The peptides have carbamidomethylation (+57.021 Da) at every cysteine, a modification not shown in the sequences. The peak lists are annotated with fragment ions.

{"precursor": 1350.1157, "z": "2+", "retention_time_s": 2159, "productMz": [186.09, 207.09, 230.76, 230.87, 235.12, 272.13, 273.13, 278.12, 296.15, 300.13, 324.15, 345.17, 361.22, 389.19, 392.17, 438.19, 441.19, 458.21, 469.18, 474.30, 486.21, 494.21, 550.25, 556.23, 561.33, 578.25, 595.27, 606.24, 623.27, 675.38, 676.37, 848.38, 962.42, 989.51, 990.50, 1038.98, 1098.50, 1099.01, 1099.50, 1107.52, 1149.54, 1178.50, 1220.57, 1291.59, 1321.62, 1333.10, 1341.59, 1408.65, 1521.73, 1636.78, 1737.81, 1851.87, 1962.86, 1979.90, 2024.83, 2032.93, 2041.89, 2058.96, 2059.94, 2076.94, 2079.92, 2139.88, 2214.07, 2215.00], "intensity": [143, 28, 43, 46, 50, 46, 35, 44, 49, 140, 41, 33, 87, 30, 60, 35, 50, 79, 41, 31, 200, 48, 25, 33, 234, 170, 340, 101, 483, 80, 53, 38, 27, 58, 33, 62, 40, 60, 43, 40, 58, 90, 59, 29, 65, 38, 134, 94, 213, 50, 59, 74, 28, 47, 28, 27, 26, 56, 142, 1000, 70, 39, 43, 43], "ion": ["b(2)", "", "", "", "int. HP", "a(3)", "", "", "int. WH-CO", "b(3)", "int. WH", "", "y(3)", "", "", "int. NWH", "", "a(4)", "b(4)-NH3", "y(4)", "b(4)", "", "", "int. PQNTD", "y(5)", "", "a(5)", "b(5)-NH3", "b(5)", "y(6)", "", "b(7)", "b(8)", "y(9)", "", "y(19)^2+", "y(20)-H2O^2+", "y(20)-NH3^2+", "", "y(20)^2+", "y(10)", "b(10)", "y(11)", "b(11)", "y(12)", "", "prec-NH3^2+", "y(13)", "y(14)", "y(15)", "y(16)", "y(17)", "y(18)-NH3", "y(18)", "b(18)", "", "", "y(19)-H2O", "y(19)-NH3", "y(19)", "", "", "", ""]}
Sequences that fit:
1. NANWHPQNTDLSTACGQENSISVR, probability 0.99
PTMs: only the fixed ones; Molecular formula: C110H171N37O41S; Calculated monoisotopic mass: 2698.2154 Da; Error: +0.5 ppm; Bond coverage: 18 of 23; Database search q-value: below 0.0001; Measured neutral mass: 2698.217 Da

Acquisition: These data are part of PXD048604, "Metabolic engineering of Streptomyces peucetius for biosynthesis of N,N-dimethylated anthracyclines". Sample from Streptomyces peucetius subsp. caesius. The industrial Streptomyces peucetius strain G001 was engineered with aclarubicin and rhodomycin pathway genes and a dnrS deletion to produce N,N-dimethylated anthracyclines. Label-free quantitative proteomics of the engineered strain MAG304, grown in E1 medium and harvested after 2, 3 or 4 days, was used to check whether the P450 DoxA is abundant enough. Biomass lysed in SDS buffer, chloroform-methanol precipitation, RapiGest, DTT/iodoacetamide, trypsin digestion, StageTip C18 desalting; nanoLC (HSS T3 C18) on Q Exactive HF, positive DDA, MaxQuant LFQ. Digestion of the proteins employed trypsin. MS instrument: Q Exactive HF | fragmentation: HCD.